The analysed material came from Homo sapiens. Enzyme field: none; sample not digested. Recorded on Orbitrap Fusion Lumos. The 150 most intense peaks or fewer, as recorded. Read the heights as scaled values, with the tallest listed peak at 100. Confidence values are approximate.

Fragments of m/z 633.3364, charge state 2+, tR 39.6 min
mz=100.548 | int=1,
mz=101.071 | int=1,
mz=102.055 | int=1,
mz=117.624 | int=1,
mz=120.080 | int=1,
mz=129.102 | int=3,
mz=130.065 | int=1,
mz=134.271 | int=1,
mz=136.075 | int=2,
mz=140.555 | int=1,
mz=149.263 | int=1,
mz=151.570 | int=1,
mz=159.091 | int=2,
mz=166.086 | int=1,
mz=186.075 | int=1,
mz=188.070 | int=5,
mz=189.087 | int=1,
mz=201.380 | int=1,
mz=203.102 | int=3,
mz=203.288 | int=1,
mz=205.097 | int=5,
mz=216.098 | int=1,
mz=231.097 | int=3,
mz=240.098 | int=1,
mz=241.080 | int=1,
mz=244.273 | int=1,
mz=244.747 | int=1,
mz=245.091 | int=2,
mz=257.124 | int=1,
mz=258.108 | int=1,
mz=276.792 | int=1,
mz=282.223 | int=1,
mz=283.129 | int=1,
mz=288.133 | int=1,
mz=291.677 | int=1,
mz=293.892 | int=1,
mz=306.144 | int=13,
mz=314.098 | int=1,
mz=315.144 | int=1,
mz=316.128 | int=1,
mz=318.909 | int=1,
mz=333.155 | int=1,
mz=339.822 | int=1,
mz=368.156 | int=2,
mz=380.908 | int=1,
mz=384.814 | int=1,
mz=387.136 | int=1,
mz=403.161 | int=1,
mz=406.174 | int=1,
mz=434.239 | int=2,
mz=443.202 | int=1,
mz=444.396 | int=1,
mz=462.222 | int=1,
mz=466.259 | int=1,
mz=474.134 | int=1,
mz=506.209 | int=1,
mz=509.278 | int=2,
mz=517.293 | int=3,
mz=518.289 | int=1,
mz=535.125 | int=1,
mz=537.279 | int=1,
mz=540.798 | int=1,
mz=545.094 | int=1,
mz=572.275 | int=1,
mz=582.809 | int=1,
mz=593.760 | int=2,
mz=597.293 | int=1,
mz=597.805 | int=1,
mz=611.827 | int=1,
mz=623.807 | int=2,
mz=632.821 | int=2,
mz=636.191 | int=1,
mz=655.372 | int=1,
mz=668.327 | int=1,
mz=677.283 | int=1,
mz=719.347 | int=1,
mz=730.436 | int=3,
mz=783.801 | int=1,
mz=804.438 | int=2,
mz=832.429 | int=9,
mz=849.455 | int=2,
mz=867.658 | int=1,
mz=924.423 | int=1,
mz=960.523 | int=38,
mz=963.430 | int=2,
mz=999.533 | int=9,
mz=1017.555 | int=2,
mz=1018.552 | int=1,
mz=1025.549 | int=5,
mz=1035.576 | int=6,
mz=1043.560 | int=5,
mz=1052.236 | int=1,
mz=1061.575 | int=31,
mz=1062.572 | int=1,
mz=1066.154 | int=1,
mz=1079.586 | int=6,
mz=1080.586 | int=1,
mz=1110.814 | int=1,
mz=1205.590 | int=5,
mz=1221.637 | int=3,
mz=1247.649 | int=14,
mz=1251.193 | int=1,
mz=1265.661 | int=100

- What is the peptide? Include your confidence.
  TENARFLKTW
Match confidence: very high

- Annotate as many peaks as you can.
  y1 +W 205.097
y2 +T 306.144
y3 +K 434.239
y8 1035.576
y8²⁺ 518.289
y9²⁺ +E 582.809
b2 +TE 231.097
b5 +NAR 572.275
b6 +F 719.347
b7 +L 832.429
b8 +K 960.523
b9 +T 1061.575
y2-H2O 288.133
y8-H2O 1017.555
y8-H2O²⁺ 509.278
b9-H2O 1043.560
a2 203.102
a7 804.438
p 1265.661
Imm-E 102.055
Imm-F 120.080
Imm-W 159.091
y8-H2O+i 1018.552
b9+i 1062.572

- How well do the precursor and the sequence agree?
  The m/z should be 633.3355 in theory, so the error is +1.4 ppm.

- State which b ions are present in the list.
  b2, b5, b6, b7, b8 and b9.

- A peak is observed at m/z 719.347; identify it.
  m/z 719.347 corresponds to b6, i.e. the first 6 residues (TENARF), charge 1+.